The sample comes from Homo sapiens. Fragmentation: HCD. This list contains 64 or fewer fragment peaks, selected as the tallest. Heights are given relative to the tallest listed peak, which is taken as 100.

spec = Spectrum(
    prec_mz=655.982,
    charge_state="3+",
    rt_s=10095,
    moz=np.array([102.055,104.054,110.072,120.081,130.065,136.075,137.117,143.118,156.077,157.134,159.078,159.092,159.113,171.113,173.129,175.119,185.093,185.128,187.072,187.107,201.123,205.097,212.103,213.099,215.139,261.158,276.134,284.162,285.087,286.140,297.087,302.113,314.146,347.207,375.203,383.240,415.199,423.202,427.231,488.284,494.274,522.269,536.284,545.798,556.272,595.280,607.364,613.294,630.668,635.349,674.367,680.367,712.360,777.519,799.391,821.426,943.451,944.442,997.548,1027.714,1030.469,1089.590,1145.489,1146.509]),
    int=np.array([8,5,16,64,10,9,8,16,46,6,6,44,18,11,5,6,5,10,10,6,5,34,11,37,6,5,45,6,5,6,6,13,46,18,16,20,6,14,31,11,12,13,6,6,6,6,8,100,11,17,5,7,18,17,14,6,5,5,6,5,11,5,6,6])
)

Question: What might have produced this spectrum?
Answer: FGAVFLWDSGSSVGEITGH (secure)

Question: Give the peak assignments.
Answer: {"immonium E": 102.055, "immonium H": 110.072, "immonium F": 120.081, "int AV-CO": 143.118, "y1": 156.077, "immonium W": 159.092, "int SV-CO": 159.113, "int AV": 171.113, "int GE": 187.072, "int SV": 187.107, "b2": 205.097, "y2": 213.099, "int IT": 215.139, "int FL": 261.158, "b3": 276.134, "int VGE": 286.140, "int WD": 302.113, "y3": 314.146, "a4": 347.207, "b4": 375.203, "int LWD": 415.199, "y4": 427.231, "a5": 494.274, "b5": 522.269, "y5": 556.272, "y6-H2O": 595.280, "a6": 607.364, "y6": 613.294, "b6": 635.349, "y7": 712.360, "y8": 799.391, "b7": 821.426, "y10": 943.451, "y11": 1030.469}

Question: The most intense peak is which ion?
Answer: m/z 613.294 is y6: the last 6 residues (GEITGH), charge 1+.

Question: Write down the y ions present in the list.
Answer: y1, y2, y3, y4, y5, y6, y7, y8, y10 and y11.